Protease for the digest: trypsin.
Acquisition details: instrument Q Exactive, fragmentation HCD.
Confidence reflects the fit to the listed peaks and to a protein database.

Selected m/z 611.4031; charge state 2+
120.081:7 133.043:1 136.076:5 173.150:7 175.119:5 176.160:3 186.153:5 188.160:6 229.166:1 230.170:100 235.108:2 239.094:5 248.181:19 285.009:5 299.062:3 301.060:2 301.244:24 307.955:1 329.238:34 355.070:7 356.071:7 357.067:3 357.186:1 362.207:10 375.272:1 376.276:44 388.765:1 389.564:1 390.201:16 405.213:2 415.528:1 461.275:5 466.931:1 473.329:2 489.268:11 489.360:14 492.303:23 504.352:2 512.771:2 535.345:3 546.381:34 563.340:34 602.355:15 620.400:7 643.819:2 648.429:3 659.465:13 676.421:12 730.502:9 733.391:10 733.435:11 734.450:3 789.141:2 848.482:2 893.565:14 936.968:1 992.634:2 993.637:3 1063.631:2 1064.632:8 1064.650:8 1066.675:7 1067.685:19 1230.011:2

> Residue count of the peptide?
Residues: 7.

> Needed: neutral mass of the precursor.
1220.792 Da, calculated as (m/z − 1.00728) × 2.

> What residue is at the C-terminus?
Residue: lysine (K).

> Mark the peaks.
136.076 immonium Y | 230.170 tag ion | 235.108 int. YA | 301.244 a1 | 329.238 b1 | 376.276 y1 | 405.213 int. YAIG | 489.360 y2 | 492.303 b2 | 535.345 a3 | 546.381 y3 | 563.340 b3 | 648.429 a4 | 659.465 y4 | 676.421 b4 | 730.502 y5 | 893.565 y6

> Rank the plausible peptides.
[+229.1629]-VYAIGIK[+229.1629], 99%

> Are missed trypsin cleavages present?
None.

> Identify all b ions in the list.
b1, b2, b3 and b4.

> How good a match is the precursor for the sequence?
A theoretical m/z of 611.4022 puts the error at +1.5 ppm.

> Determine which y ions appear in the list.
y1, y2, y3, y4, y5 and y6.